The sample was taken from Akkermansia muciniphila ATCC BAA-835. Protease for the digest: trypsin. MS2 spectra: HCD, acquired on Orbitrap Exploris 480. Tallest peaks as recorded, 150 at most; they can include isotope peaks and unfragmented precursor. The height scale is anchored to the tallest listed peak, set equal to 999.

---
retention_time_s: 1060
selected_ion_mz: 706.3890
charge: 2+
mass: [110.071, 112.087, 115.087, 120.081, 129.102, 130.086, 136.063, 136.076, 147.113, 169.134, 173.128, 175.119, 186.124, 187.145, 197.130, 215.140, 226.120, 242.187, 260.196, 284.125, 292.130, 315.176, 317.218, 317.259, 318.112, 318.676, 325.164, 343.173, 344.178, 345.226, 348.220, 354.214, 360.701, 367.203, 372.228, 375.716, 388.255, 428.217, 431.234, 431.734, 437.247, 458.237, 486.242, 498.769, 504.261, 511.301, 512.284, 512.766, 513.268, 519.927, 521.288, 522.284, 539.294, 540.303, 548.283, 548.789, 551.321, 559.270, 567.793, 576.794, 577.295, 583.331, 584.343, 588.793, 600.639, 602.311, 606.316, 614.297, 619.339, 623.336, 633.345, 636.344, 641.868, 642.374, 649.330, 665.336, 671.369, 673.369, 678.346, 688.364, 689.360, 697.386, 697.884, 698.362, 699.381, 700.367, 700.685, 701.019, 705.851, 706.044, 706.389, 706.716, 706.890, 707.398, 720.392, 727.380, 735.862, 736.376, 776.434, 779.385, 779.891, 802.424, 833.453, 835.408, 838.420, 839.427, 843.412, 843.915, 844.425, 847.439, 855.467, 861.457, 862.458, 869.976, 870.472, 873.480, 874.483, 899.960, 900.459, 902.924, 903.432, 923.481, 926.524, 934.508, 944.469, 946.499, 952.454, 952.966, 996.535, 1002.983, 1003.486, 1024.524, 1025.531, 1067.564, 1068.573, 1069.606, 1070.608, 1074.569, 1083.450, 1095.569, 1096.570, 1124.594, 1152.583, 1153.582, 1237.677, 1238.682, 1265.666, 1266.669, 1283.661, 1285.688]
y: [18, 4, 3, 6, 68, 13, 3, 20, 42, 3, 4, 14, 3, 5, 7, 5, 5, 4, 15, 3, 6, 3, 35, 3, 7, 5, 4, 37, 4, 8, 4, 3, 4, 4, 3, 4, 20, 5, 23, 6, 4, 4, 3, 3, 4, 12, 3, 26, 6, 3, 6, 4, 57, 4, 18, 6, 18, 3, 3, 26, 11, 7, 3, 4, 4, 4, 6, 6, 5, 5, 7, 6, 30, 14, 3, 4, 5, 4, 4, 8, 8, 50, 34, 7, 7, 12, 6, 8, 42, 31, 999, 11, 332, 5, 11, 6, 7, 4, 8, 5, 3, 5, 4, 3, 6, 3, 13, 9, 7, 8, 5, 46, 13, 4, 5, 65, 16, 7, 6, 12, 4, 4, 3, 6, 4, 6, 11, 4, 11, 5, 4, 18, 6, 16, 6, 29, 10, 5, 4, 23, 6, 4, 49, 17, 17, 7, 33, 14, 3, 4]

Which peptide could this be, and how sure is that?
EGRPVPPQYAGLK
P(correct): 99%

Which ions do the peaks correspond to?
y1 at 147.11; y2 at 260.20; y3 at 317.22; y4 at 388.26; y5 at 551.32; y7 at 776.43; y8 at 873.48; y8^2 at 437.25; y10 at 1069.61; y12^2 at 641.87; b3 at 343.17; b5 at 539.29; b6 at 636.34; b6^2 at 318.68; b7^2 at 367.20; b8 at 861.46; b8^2 at 431.23; b9 at 1024.52; b9^2 at 512.77; b10 at 1095.57; b10^2 at 548.28; b11 at 1152.58; b11^2 at 576.79; b12 at 1265.67; y1-H2O at 129.10; y1-NH3 at 130.09; y2-H2O at 242.19; b3-H2O at 325.16; b5-H2O at 521.29; b11-H2O^2 at 567.79; a3 at 315.18; a5 at 511.30; a10 at 1067.56; a12 at 1237.68; precursor-H2O^2 at 697.39; precursor^2 at 706.39; int PV-CO at 169.13; int PV at 197.13; int PQ at 226.12; int QY at 292.13; int PPQYAG at 614.30; imm(R-NH3) at 112.09; imm(Y) at 136.08; b3 iso1 at 344.18; b8^2 iso1 at 431.73; b9^2 iso1 at 513.27; b10^2 iso1 at 548.79; b11^2 iso1 at 577.30; y12^2 iso1 at 642.37; precursor-H2O^2 iso1 at 697.88; precursor^2 iso1 at 706.89; b8 iso1 at 862.46; y8 iso1 at 874.48; b9 iso1 at 1025.53; a10 iso1 at 1068.57; y10 iso1 at 1070.61; b10 iso1 at 1096.57; b11 iso1 at 1153.58; a12 iso1 at 1238.68; b12 iso1 at 1266.67

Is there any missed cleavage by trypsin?
The peptide contains none.

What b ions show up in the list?
b3, b5, b6, b7, b8, b9, b10, b11 and b12.